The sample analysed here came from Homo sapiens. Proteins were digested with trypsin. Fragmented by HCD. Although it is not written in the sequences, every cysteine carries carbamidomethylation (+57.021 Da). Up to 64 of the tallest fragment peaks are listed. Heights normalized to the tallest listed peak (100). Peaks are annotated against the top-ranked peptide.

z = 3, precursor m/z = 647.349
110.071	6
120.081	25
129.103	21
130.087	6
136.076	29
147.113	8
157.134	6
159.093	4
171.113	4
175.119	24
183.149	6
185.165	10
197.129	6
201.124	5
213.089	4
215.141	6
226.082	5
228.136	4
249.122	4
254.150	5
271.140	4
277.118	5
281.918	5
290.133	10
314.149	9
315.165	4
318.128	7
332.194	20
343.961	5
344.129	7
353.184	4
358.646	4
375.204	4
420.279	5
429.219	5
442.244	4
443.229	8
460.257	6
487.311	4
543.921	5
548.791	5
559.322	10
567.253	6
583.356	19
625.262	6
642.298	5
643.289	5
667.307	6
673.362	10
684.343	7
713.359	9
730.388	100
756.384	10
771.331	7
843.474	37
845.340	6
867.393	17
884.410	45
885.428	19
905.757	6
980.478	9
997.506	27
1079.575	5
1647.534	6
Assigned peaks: y1+ +K 147.11 | y3+ +NA 332.19 | y4+ +Q 460.26 | y5+ +V 559.32 | y6+ +N 673.36 | y7+ +G 730.39 | y8+ +L 843.47 | b6+ 684.34 | b8+ +AE 884.41 | b9+ +I 997.51 | y1-H2O+ 129.10 | y1-NH3+ 130.09 | y2-NH3+ 201.12 | y3-NH3+ 315.17 | y4-H2O+ 442.24 | y4-NH3+ 443.23 | y7-NH3+ 713.36 | b6-NH3+ 667.31 | b8-NH3+ 867.39 | b9-NH3+ 980.48 | a2+ 183.15 | int(LG) 171.11 | int(PD) 213.09 | int(LN) 228.14 | int(GNV) 271.14 | int(QNA) 314.15 | int(PDM) 344.13 | int(PDMLNA) 642.30
Putative peptide: LPDMLNAEIVLGNVQNAK at M+1, probability 90%
Formula: C84H143N23O27S
Calculated mass: 1938.0244 Da
Bond coverage: 10 of 17
Protein match: U5 small nuclear ribonucleoprotein 200 kDa helicase (SNRNP200, O75643)
Location: 897-914
Observed mass: 1939.025 Da (M+1 peak)
Residues the ladder does not order: L1-N6, A7-E8, N16-A17